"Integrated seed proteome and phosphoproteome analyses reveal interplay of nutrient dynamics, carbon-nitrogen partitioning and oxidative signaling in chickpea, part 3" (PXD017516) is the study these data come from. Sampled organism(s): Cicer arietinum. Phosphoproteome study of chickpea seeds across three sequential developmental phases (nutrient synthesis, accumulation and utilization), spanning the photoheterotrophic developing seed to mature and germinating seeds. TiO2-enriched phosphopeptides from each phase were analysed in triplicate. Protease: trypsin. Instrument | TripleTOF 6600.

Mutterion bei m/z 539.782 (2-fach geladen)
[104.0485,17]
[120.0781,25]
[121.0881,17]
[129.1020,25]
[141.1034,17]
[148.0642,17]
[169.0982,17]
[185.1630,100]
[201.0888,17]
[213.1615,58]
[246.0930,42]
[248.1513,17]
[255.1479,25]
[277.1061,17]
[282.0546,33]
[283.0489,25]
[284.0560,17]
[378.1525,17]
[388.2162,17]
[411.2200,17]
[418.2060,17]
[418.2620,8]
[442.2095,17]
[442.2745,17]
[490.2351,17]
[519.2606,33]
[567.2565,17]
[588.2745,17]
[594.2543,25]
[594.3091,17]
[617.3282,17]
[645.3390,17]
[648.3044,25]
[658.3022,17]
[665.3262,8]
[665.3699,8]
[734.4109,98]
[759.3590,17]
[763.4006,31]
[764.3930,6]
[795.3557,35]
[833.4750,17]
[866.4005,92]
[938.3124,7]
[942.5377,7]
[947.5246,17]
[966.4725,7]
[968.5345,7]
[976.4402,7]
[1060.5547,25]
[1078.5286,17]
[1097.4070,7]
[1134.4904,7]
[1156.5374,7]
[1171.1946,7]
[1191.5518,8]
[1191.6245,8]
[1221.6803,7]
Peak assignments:
m/z 185.1630: a(2)+
m/z 866.4005: y(7)+
m/z 213.1615: b(2)+
m/z 519.2606: y(4)+
m/z 255.1479: y(2)+
m/z 648.3044: y(5)+
m/z 418.2060: y(3)+
Putative IDs:
* LVAFETYVH [0.99]
Molecular formula: C52H75N11O14
Calculated monoisotopic mass: 1077.5495 Da
Bonds covered: 5 of 8
Order not fixed by the main ion series: L1-V2, A3-F4, V8-H9